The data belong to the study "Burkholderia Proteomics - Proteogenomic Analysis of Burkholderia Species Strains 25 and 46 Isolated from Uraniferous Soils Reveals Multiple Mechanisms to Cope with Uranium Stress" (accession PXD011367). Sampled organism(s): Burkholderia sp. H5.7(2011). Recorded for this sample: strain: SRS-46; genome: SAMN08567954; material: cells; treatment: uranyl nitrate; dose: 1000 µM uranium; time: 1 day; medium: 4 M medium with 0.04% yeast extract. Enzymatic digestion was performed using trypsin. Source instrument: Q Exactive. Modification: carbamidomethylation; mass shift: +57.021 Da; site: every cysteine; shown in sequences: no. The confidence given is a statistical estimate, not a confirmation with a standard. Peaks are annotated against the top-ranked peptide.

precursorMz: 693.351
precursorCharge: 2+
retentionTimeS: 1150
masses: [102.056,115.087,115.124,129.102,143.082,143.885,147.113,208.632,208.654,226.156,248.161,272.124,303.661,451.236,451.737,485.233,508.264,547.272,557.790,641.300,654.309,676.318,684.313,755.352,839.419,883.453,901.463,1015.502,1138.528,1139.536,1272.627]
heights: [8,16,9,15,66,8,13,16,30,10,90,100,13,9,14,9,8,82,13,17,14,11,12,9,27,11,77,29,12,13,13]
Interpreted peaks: y1 +K = 147.11 | y2 +T = 248.16 | y5 +PSD = 547.27 | y6 +E = 676.32 | y8 +PK = 901.46 | y8²⁺ = 451.24 | y9 +N = 1015.50 | y9²⁺ = 508.26 | y10²⁺ +V = 557.79 | b2 +AA = 143.08 | b3 +E = 272.12 | b5 +VN = 485.23 | b8 +PKE = 839.42 | b11 +PSD = 1138.53 | y1-H2O = 129.10 | y8-H2O = 883.45 | a2 = 115.09 | internal PK = 226.16 | internal PKEPSD = 654.31 | imm. E = 102.06 | b11 isotope = 1139.54
Call: AAEVNPKEPSDTK, probability 0.99
Modified residues: none | Order not fixed by the main ion series: P6-K7, P9-D11